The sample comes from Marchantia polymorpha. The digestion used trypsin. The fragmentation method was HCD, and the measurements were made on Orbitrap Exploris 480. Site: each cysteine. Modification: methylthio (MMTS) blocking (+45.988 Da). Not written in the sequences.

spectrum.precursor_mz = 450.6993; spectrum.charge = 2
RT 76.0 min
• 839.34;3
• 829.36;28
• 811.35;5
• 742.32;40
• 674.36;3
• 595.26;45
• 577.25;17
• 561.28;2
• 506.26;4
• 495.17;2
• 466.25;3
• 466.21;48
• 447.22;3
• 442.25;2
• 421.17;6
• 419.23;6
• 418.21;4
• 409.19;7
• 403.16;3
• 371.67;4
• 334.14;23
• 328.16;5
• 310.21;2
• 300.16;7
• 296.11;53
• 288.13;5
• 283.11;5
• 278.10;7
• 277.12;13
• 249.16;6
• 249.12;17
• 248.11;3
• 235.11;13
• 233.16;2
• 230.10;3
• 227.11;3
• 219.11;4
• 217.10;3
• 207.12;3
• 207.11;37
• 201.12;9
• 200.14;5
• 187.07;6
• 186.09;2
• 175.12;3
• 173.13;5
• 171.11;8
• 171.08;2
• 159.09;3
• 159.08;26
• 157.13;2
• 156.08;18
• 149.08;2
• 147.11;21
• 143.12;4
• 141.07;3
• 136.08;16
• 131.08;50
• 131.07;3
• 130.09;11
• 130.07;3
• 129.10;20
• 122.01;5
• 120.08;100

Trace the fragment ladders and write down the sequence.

The precursor's neutral mass is 899.384 Da, given m/z 450.6993 and charge 2+.

y-ion ladder, read starting at the C-terminus, from H2O plus a proton (19.018):
y1 147.11: +128.09 = K
y2 296.11: +149.00 = C(+45.99)
y3 409.19: +113.08 = L/I
y4 466.21: +57.02 = G
y5 595.26: +129.05 = E
y6 742.32: +147.06 = F
y7 829.36: +87.04 = S
Gap between the last y ion and the whole peptide (MH+): 71.03 = A

This spectrum was matched to ASFEGLCK, which has a computed mass of 899.388 Da. The steps do not tell L from I, so the letters chosen there are not shown by the ladders.

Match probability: 99%
Peak identities:
y(1) 147.11
y(2) 296.11
y(3) 409.19
y(4) 466.21
y(5) 595.26
y(6) 742.32
y(6)++ 371.67
y(7) 829.36
b(2) 159.08
y(1)-H2O 129.10
y(1)-NH3 130.09
y(2)-H2O 278.10
y(5)-H2O 577.25
y(7)-H2O 811.35
b(2)-H2O 141.07
b(3)-H2O 288.13
a(2) 131.08
internal-GL-CO 143.12
internal-GL 171.11
internal-EG 187.07
internal-SF-CO 207.11
internal-SF-H2O 217.10
internal-SF 235.11
internal-FE-CO 249.12
internal-FE 277.12
internal-EGL 300.16
internal-FEG 334.14
internal-SFEG 421.17
internal-FEGL 447.22
Imm-F 120.08